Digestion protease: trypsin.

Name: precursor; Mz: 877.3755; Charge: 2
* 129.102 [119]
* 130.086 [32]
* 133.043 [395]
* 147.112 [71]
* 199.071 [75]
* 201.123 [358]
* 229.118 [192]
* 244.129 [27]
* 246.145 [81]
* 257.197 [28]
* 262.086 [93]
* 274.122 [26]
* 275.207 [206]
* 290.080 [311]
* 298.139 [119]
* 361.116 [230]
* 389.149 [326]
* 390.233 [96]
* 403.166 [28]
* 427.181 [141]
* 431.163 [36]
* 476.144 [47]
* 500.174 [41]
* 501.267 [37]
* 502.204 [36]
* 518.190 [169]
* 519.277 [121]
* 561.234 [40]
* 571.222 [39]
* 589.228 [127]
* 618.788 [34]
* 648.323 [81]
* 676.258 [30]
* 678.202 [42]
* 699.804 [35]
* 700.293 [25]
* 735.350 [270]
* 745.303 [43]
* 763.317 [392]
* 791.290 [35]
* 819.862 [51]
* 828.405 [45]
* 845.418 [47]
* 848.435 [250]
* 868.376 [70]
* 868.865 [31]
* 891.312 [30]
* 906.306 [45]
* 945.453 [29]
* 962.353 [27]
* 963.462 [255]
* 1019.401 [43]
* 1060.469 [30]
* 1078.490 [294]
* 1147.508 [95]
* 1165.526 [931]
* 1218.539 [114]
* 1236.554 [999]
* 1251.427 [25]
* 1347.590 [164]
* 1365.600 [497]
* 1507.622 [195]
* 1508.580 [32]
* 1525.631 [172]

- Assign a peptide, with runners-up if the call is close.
  - DLC(cam)EASDDLSEEDKK (99%)

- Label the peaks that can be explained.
  y1 = 147.112; y2 = 275.207; y3 = 390.233; y4 = 519.277; y5 = 648.323; y6 = 735.350; y7 = 848.435; y8 = 963.462; y9 = 1078.490; y10 = 1165.526; y11 = 1236.554; y11++ = 618.788; y12 = 1365.600; y13 = 1525.631; y13++ = 763.317; y14++ = 819.862; b2 = 229.118; b3 = 389.149; b4 = 518.190; b5 = 589.228; b6 = 676.258; b7 = 791.290; b8 = 906.306; b9 = 1019.401; y1-H2O = 129.102; y1-NH3 = 130.086; y2-H2O = 257.197; y4-H2O = 501.267; y8-H2O = 945.453; y9-H2O = 1060.469; y10-H2O = 1147.508; y11-H2O = 1218.539; y12-H2O = 1347.590; y13-H2O = 1507.622; b5-H2O = 571.222; a2 = 201.123; a5 = 561.234; parent-H2O++ = 868.376; parent-NH3++ = 868.865; internal DK = 244.129; internal C(cam)E-CO = 262.086; internal LC(cam) = 274.122; internal C(cam)E = 290.080; internal C(cam)EA = 361.116; internal LC(cam)E = 403.166; immonium C(cam) = 133.043

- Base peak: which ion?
  m/z 1236.554 is labelled y11, which refers to the last 11 residues (ASDDLSEEDKK), charge 1+.

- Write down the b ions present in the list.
  b2, b3, b4, b5, b6, b7, b8 and b9.